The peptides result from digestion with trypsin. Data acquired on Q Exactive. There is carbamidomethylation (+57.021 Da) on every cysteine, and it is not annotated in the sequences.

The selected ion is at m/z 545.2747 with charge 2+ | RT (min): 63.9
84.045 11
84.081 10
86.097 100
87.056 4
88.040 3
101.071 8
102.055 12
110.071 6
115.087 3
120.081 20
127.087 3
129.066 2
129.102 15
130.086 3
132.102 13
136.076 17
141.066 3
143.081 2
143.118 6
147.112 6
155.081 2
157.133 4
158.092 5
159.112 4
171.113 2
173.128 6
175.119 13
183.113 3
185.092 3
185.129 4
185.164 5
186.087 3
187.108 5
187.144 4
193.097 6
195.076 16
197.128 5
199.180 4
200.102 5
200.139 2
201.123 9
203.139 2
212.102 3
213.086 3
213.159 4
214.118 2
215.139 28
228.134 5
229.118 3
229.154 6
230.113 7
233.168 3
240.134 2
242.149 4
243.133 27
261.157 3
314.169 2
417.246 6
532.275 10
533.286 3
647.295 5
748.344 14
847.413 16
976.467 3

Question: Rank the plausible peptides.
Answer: LEVTDDLER
How sure: secure

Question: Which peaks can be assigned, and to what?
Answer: Imm-L/I (86.097), a2 (215.139), b2 (243.133), y7 (847.413), y6 (748.344), y1 (175.119), Imm-E (102.055), Imm-E-H2O (84.045), y4 (532.275), internal-VT (201.123), y3 (417.246), internal-VT-CO (173.128), y5 (647.295), y1-NH3 (158.092), internal-EV (229.118), Imm-D (88.040), y8 (976.467), internal-VT-H2O (183.113)

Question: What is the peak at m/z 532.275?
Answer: m/z 532.275 is assigned as y4, that is, the last 4 residues (DLER), charge 1+.

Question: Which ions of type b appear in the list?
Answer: b2.